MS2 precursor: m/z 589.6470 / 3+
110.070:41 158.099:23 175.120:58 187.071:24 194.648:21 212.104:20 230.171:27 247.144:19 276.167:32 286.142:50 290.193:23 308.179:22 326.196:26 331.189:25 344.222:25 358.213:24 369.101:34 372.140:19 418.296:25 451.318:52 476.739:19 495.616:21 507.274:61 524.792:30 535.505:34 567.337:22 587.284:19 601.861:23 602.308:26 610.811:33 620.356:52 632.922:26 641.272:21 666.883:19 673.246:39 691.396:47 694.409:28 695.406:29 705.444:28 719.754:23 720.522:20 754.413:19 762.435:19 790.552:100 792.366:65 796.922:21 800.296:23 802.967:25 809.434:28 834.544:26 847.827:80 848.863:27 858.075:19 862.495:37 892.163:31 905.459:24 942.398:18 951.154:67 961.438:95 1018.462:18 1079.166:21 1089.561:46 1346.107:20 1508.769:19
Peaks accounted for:
y1 175.120
y2 276.167
b2 507.274
b3 620.356
y6 792.366
b5 862.495
y7 905.459
Call: (+304.21)-SDLLELDC(+57.02)QLTR
Reliability: secure
Modifications: a TMTpro tag on the N-terminus and carbamidomethylation on C8 | Calculated mass: 1765.9205 Da | Explained intensity: 16% | Cleavages seen: 6 of 11 | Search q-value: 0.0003 | Protein match: Lysophospholipase D GDPD3 (GDPD3, Q7L5L3) | Residues whose order the peaks leave open: S1-D2, L4-E5, D7-L10

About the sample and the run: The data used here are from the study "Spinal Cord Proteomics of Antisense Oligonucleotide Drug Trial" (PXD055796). Derived from Homo sapiens. Conditions of this sample: run type: fraction series; material: spinal cord tissue; extract: high-pH reversed-phase peptide fraction; fraction: 62. The proteins were cleaved with trypsin. For these measurements the instrument was Orbitrap Astral and fragmentation was done by HCD.